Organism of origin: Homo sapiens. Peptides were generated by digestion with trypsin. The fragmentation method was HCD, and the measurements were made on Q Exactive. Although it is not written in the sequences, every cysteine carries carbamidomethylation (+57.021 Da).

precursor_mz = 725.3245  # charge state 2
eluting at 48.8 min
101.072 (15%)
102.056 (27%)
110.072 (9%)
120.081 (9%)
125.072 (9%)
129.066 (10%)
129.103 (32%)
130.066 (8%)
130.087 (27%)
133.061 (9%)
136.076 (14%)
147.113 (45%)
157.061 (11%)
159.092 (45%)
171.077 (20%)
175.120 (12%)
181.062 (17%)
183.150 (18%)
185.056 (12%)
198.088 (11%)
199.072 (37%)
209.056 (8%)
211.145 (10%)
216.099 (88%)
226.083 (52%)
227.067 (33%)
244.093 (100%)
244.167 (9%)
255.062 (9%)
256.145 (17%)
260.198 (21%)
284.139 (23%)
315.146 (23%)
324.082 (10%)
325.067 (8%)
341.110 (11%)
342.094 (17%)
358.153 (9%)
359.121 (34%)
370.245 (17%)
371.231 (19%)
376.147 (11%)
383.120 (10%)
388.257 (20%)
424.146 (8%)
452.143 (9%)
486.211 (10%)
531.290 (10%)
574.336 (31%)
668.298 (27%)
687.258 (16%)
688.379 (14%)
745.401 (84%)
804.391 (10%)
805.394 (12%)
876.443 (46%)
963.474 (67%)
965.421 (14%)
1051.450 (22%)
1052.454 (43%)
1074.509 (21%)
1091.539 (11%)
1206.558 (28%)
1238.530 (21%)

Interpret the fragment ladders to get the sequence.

The precursor m/z of 725.3245 at charge 2+ translates to a neutral mass of 1448.634 Da.

y ions: C-terminus first, starting mass water plus a proton (19.018):
y1 147.113: +128.095 = K
y2 260.198: +113.085 = L/I
y3 388.257: +128.059 = Q
y4 574.336: +186.079 = W
y5 688.379: +114.043 = N
y6 745.401: +57.022 = G
y7 876.443: +131.042 = M
y8 963.474: +87.031 = S
y9 1091.539: +128.065 = Q
y10 1206.558: +115.019 = D
The gap from the last y ion to the whole peptide (MH+) is 243.08, which corresponds to a gap, perhaps D + Q, or E + N, or G + W

b ions read from the N-terminal end; the starting point is a proton (1.007):
b2 244.093: +243.086 = a gap, perhaps D + Q, or E + N, or G + W
b3 359.121: +115.028 = D

These singly charged ions give only part of the sequence: {243.086}DQSMGNWQLK. L = Leu or Ile.

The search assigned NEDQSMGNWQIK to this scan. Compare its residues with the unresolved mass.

Gap 243.086 -> NE (243.086)
Calculated mass 1448.635 Da; observed 1448.634 Da.

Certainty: 99%
Fragment annotation:
101.072 → imm Q
102.056 → imm E
129.103 → y1-H2O
130.087 → y1-NH3
147.113 → y1
159.092 → imm W
216.099 → a2
226.083 → b2-H2O
227.067 → b2-NH3
244.093 → b2
260.198 → y2
315.146 → int WQ
341.110 → b3-H2O
342.094 → b3-NH3
358.153 → int GNW
359.121 → b3
370.245 → y3-H2O
371.231 → y3-NH3
388.257 → y3
486.211 → int GNWQ
574.336 → y4
688.379 → y5
745.401 → y6
876.443 → y7
963.474 → y8
1074.509 → y9-NH3
1091.539 → y9
1206.558 → y10